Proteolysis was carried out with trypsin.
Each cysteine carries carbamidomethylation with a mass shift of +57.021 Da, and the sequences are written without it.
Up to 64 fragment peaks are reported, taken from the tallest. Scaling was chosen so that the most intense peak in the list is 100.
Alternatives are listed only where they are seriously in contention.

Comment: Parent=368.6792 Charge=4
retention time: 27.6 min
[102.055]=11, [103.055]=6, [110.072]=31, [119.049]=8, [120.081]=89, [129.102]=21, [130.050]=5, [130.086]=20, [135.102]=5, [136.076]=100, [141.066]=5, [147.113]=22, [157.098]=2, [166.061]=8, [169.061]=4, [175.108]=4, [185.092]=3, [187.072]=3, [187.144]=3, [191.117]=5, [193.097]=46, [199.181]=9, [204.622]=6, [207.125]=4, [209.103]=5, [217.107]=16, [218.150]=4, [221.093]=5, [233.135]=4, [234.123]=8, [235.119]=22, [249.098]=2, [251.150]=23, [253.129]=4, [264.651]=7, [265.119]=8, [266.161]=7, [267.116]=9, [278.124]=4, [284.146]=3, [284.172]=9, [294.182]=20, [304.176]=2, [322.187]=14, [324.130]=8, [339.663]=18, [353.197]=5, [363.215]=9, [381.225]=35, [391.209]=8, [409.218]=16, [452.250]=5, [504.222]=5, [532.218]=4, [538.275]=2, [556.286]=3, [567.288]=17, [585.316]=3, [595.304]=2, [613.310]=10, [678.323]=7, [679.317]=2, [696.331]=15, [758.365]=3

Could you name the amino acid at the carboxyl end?
K = lysine.

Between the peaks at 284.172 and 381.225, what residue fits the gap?
The gap is 97.053, which matches proline (P), residue mass 97.053.

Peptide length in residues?
The peptide is 13 residues long.

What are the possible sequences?
LHASFGYEGEPHK - 99%

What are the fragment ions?
102.055 is Imm-E, 110.072 is Imm-H, 120.081 is Imm-F, 129.102 is y1-H2O+, 130.086 is y1-NH3+, 136.076 is Imm-Y, 147.113 is y1+, 169.061 is EG-H2O internal, 187.072 is EG internal, 191.117 is y3++, 193.097 is GY-CO internal, 207.125 is PH-CO internal, 209.103 is HA internal, 221.093 is GY internal, 235.119 is PH internal, 251.150 is b2+, 266.161 is y2-H2O+, 284.146 is y5++, 284.172 is y2+, 304.176 is b3-H2O+, 322.187 is b3+, 339.663 is y6-H2O++, 363.215 is y3-H2O+, 381.225 is y3+, 391.209 is b4-H2O+, 409.218 is b4+, 538.275 is b5-H2O+, 556.286 is b5+, 567.288 is y5+, 585.316 is a6+, 595.304 is b6-H2O+, 613.310 is b6+, 678.323 is y6-H2O+, 696.331 is y6+, 758.365 is b7-H2O+

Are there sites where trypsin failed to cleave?
There are none.

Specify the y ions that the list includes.
y1, y2, y3, y5 and y6.

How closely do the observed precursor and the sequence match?
The error is -1.0 ppm, given a calculated m/z of 368.6796.